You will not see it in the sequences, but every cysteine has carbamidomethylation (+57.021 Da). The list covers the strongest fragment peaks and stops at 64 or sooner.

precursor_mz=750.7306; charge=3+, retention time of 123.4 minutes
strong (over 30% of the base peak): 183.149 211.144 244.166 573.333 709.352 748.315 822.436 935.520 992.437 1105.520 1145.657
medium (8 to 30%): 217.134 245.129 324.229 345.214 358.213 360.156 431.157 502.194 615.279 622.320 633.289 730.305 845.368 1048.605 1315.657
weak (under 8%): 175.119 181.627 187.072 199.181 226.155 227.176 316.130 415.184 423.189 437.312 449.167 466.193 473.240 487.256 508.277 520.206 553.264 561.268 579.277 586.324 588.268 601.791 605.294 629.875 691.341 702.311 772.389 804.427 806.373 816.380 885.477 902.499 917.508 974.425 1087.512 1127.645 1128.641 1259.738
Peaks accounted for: y2 at 244.166, y3 at 345.214, y4 at 508.277, y5 at 622.320, y6 at 709.352, y7 at 822.436, y8 at 935.520, y9 at 1048.605, y10 at 1145.657, y10 2+ at 573.333, y11 2+ at 629.875, b2 at 187.072, b4 at 449.167, b5 at 520.206, b6 at 633.289, b7 at 748.315, b8 at 845.368, b9 at 992.437, b10 at 1105.520, b12 at 1315.657, y2-H2O at 226.155, y5-NH3 at 605.294, y6-H2O at 691.341, y7-H2O at 804.427, y8-H2O at 917.508, y10-H2O at 1127.645, y10-NH3 at 1128.641, b3-H2O at 316.130, b4-H2O at 431.157, b5-H2O at 502.194, b6-H2O at 615.279, b7-H2O at 730.305, b9-H2O at 974.425, b10-H2O at 1087.512, int(LP-CO) at 183.149, int(IL-CO) at 199.181, int(LP) at 211.144, int(PF-CO) at 217.134, int(IL) at 227.176, int(PF) at 245.129, int(LPI) at 324.229, int(PFL) at 358.213, int(DPF) at 360.156, int(DALD) at 415.184, int(LPIL) at 437.312, int(SNYT) at 466.193, int(LDPF) at 473.240
Proposed peptide: EGFDALDPFLPILISNYTPK
Reliability: near certain, 99%
Mods: none; Error: +3.5 ppm; Explained intensity: 93%; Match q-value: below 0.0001

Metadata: Species sampled: Cricetulus griseus. Experimental condition: strain: CHO-K1GS (non-antibody producing); material: cell pellet; medium: CD FortiCHO with 4 mM L-glutamine; treatment: cycloheximide before harvest; dose: 100 µg/ml for 5 min; time: 96 h (exponential phase). Proteolysis was carried out with trypsin. Mass spectrometer: Orbitrap Eclipse. Fragmentation method: HCD.